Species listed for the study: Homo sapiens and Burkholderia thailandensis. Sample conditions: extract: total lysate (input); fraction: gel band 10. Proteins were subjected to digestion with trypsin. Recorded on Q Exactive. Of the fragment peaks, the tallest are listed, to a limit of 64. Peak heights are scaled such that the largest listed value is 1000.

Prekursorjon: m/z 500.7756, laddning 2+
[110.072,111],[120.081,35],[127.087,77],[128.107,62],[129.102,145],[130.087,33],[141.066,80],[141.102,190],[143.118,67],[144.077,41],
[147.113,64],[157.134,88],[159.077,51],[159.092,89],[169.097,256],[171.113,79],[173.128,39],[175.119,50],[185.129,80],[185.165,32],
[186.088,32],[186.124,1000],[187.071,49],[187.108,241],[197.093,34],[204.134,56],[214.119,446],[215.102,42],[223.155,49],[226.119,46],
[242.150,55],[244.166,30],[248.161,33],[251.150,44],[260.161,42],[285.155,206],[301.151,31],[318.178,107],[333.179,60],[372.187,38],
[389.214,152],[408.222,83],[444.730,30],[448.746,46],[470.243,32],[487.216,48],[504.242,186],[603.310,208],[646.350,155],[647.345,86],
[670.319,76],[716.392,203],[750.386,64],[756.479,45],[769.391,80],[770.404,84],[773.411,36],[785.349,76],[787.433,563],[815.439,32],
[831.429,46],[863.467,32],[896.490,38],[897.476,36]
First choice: NVALVDANGK [0.99]
Mods: none
Chemical formula: C42H73N13O15
Monoisotopic mass: 999.5349 Da
Intensity explained: 64%
Cleavages seen: 8 of 9
Protein's organism: Burkholderia thailandensis
Peptide ends: one end was not made by the enzyme
Peak identities: 147.11 y(1), 204.13 y(2), 318.18 y(3), 389.21 y(4), 504.24 y(5), 603.31 y(6), 716.39 y(7), 787.43 y(8), 214.12 b(2), 285.16 b(3), 129.10 y(1)-H2O, 130.09 y(1)-NH3, 187.11 y(2)-NH3, 301.15 y(3)-NH3, 372.19 y(4)-NH3, 487.22 y(5)-NH3, 770.40 y(8)-NH3, 197.09 b(2)-NH3, 186.12 a(2), 143.12 int VA-CO, 157.13 int AL-CO, 159.08 int DA-CO, 171.11 int VA, 185.13 int AL, 186.09 int AN, 187.07 int DA, 215.10 int VD